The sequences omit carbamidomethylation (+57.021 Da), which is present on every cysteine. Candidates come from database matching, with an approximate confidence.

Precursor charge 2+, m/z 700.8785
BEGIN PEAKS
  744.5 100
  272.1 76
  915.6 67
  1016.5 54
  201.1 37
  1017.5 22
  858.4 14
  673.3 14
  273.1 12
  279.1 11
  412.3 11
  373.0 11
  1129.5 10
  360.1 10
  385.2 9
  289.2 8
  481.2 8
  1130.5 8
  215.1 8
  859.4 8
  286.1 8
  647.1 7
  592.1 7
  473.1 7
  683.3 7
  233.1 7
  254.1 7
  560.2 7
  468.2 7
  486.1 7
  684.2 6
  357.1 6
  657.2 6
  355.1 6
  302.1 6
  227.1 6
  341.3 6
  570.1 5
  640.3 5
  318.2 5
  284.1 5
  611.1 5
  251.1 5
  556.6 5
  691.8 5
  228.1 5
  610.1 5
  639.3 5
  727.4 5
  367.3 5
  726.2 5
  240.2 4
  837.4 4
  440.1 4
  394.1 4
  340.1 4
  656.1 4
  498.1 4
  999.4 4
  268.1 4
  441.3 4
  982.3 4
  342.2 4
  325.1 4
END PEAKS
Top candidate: SLALTGNPSSIANR
Chance of being right: 0.99
Modifications: none | Error: +0.4 ppm | Intensity explained: 69% | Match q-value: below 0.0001 | Protein: Polyketide synthase PksL (pksL, Q05470) | Location: 2072-2085 | Taxon: Bacillus subtilis | Neutral mass: 1399.742 Da | Order not shown by the fragments: S1-L2, P8-S9, N13-R14
Assigned peaks:
BEGIN PEAKS
  744.5 100 [y7]
  272.1 76 [b3]
  915.6 67 [y9]
  1016.5 54 [y10]
  201.1 37 [b2]
  1017.5 22 [y10 isotope]
  858.4 14 [y8]
  673.3 14 [?]
  273.1 12 [?]
  279.1 11 [?]
  412.3 11 [?]
  373.0 11 [y7^2]
  1129.5 10 [y11]
  360.1 10 [y3]
  385.2 9 [b4]
  289.2 8 [y2]
  481.2 8 [?]
  1130.5 8 [y11 isotope]
  215.1 8 [?]
  859.4 8 [y8 isotope]
  286.1 8 [?]
  647.1 7 [?]
  592.1 7 [?]
  473.1 7 [y4]
  683.3 7 [?]
  233.1 7 [?]
  254.1 7 [b3-H2O]
  560.2 7 [y5]
  468.2 7 [b5-H2O]
  486.1 7 [b5]
  684.2 6 [?]
  357.1 6 [a4]
  657.2 6 [?]
  355.1 6 [?]
  302.1 6 [?]
  227.1 6 [?]
  341.3 6 [?]
  570.1 5 [?]
  640.3 5 [b7-NH3]
  318.2 5 [?]
  284.1 5 [?]
  611.1 5 [?]
  251.1 5 [?]
  556.6 5 [?]
  691.8 5 [prec-H2O^2]
  228.1 5 [?]
  610.1 5 [?]
  639.3 5 [b7-H2O]
  727.4 5 [y7-NH3]
  367.3 5 [b4-H2O]
  726.2 5 [?]
  240.2 4 [?]
  837.4 4 [?]
  440.1 4 [?]
  394.1 4 [?]
  340.1 4 [?]
  656.1 4 [?]
  498.1 4 [?]
  999.4 4 [y10-NH3]
  268.1 4 [?]
  441.3 4 [?]
  982.3 4 [?]
  342.2 4 [?]
  325.1 4 [?]
END PEAKS

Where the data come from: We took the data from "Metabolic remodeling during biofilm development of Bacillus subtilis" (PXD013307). The sample material stems from Bacillus subtilis subsp. subtilis NCIB 3610 = ATCC 6051 = DSM 10. Recorded for this sample: strain: NCIB 3610; material: pellicle biofilm cells; time: 32 h. Proteins were proteolysed with trypsin. Ion dissociation was performed by HCD. Fragment tolerance: 0.5 m/z.